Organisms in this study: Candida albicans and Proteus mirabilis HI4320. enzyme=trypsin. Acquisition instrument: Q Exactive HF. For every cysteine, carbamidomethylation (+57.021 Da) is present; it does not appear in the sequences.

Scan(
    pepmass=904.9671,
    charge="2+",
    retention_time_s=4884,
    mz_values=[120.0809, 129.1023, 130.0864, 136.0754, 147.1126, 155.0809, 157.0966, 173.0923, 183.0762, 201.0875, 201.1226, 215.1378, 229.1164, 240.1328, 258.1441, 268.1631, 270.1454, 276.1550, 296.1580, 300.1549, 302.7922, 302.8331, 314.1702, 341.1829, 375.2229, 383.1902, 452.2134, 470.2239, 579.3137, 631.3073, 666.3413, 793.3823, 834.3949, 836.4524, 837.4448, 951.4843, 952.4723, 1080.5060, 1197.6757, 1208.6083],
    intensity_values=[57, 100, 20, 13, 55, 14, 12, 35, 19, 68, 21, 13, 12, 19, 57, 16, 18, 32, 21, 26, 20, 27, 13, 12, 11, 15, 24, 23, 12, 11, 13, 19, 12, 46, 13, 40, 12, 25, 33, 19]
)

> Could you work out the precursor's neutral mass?
Subtract 1.00728 from the m/z and multiply the result by 2: 1807.920 Da.

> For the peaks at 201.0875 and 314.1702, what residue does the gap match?
The gap amounts to 113.0827; the matching residue is leucine or isoleucine (L/I) at residue mass 113.0841.

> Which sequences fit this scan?
EALSSIKEN(+0.98)GLSGFVEK, 0.98

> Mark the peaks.
imm. F at 120.0809 | y1-H2O at 129.1023 | y1-NH3 at 130.0864 | y1 at 147.1126 | a2 at 173.0923 | b2-H2O at 183.0762 | b2 at 201.0875 | int(LS) at 201.1226 | int(VE) at 229.1164 | y2-H2O at 258.1441 | y2 at 276.1550 | b3-H2O at 296.1580 | b3 at 314.1702 | y3 at 375.2229 | b4-H2O at 383.1902 | b5-H2O at 470.2239 | y5 at 579.3137 | y6 at 666.3413 | y8 at 836.4524 | y9 at 951.4843 | y10 at 1080.5060 | y11 at 1208.6083

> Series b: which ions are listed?
b2 and b3.

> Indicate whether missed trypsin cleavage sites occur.
1 missed, following K7.